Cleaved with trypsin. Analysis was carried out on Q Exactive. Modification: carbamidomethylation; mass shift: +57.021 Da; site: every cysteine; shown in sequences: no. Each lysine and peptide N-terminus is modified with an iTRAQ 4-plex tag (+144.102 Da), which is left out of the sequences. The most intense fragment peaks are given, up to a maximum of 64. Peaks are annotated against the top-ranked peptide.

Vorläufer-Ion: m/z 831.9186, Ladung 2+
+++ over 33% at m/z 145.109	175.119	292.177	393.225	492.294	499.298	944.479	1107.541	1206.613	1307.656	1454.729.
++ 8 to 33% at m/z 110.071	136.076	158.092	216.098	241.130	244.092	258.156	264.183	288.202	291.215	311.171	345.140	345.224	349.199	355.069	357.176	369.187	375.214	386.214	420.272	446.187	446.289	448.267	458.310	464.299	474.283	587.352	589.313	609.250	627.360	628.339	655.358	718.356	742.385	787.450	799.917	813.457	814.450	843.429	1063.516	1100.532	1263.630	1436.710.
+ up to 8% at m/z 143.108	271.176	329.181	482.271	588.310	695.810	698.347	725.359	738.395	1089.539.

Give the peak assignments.
136.076 Imm-Y
145.109 tag ion
158.092 y_1-NH3
175.119 y_1
258.156 y_2-CH4SO
264.183 a_1
292.177 b_1
345.140 int(TNE)
357.176 int(NEL)
375.214 b_2-H2O
386.214 y_3-CH4SO
393.225 b_2
446.187 int(TTNE)
464.299 a_3
474.283 b_3-H2O
492.294 b_3
499.298 y_4-CH4SO
627.360 a_4
628.339 y_5-CH4SO
655.358 b_4
738.395 b_5-H2O
742.385 y_6-CH4SO
799.917 prec-CH4SO 2+
843.429 y_7-CH4SO
944.479 y_8-CH4SO
1100.532 b_8
1107.541 y_9-CH4SO
1206.613 y_10-CH4SO
1307.656 y_11-CH4SO

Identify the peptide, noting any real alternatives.
1. FTVYTTNELQM(ox)R, probability 99%